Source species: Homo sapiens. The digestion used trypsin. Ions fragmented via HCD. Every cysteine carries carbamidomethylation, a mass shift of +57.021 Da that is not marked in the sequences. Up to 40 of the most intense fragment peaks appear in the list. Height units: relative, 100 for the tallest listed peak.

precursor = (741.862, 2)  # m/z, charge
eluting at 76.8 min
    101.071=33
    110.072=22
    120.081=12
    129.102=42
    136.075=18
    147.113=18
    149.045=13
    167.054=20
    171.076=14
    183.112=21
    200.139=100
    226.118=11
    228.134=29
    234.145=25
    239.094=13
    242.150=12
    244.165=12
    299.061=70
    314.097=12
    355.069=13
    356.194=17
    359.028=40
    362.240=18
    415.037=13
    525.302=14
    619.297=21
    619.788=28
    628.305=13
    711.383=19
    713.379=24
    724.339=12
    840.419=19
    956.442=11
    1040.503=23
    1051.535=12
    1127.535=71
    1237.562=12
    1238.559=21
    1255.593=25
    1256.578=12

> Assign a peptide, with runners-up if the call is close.
NLQSAEEWYKSK - 99%

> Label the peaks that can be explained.
imm(Q) 101.071
y1-H2O 129.102
imm(Y) 136.075
y1 147.113
a2 200.139
b2 228.134
y2 234.145
internal-LQ 242.150
b3 356.194
y3 362.240
y4 525.302
y10-H2O^2+ 619.297
y10-NH3^2+ 619.788
y10^2+ 628.305
y5 711.383
y6 840.419
y8 1040.503
y9 1127.535
y10-NH3 1238.559
y10 1255.593

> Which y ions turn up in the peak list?
y1, y2, y3, y4, y5, y6, y8, y9 and y10.

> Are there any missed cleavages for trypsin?
Yes, 1: after K10.

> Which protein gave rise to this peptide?
Alpha-internexin (INA, Q16352), residues 279 to 290.

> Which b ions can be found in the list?
b2 and b3.